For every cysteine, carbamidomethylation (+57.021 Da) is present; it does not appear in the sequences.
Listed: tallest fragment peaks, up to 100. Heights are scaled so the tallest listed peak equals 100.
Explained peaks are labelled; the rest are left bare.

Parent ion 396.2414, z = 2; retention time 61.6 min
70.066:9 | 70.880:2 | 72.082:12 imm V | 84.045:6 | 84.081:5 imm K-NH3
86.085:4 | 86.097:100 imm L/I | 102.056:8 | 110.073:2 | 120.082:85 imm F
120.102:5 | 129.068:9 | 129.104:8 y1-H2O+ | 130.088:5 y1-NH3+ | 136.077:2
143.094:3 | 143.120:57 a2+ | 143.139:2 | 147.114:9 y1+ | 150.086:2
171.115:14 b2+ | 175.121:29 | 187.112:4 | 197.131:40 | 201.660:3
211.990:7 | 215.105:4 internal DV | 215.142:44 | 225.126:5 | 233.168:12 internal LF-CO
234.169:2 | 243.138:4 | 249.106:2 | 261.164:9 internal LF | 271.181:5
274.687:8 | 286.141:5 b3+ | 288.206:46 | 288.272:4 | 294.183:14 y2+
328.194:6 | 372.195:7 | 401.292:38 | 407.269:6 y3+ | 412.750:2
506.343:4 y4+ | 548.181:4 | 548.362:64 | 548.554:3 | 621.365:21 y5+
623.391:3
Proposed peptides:
1. GLDVLFK (80%)
Neutral mass: 790.468 Da

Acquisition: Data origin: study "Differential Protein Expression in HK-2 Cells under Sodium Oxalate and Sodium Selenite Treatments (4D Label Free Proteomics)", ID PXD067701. The sample is from Homo sapiens. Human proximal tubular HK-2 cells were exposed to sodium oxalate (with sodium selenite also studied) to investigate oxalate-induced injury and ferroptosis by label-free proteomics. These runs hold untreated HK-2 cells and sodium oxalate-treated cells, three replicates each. Recorded for this sample: strain: HK-2; material: cells. Digestion enzyme: trypsin. Instrument and fragmentation method: Q Exactive, HCD.